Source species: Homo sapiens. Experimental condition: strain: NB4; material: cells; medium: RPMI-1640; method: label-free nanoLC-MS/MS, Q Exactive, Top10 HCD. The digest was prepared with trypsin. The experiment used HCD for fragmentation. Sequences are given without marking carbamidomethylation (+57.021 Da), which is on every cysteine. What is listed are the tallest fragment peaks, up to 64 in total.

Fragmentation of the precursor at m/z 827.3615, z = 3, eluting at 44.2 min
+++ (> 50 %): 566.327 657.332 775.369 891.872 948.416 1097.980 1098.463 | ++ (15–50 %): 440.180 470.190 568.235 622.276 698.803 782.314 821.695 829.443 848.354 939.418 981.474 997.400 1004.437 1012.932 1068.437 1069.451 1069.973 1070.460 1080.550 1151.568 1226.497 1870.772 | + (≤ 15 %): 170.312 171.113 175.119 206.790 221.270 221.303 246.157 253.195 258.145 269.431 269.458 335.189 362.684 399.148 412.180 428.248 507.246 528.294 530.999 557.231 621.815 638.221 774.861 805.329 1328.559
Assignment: N[Deamidated]GLGNQLSSGSHTSAASQCDSASSR
Chance of being right: 60%
Alternatives: NGLGNQ[Deamidated]LSSGSHTSAASQCDSASSR 30%; NGLGN[Deamidated]QLSSGSHTSAASQCDSASSR 5%
The fragments leave the site open.
Protein: Threonylcarbamoyladenosine tRNA methylthiotransferase (CDKAL1, Q5VV42)
Position in protein: 520-544
Species: Homo sapiens
Precursor neutral mass: 2479.063 Da
What each peak is under the best match:
mz,ion
175.119,y1
507.246,y5
622.276,y6
782.314,y7
997.400,y9
1068.437,y10
1226.497,y12
848.354,y17^2
891.872,y18^2
948.416,y19^2
1069.451,y21^2
1097.980,y22^2
939.418,y19-H2O^2
440.180,b5-NH3
568.235,b6-NH3
258.145,a3
821.695,precursor-NH3^3
171.113,int GL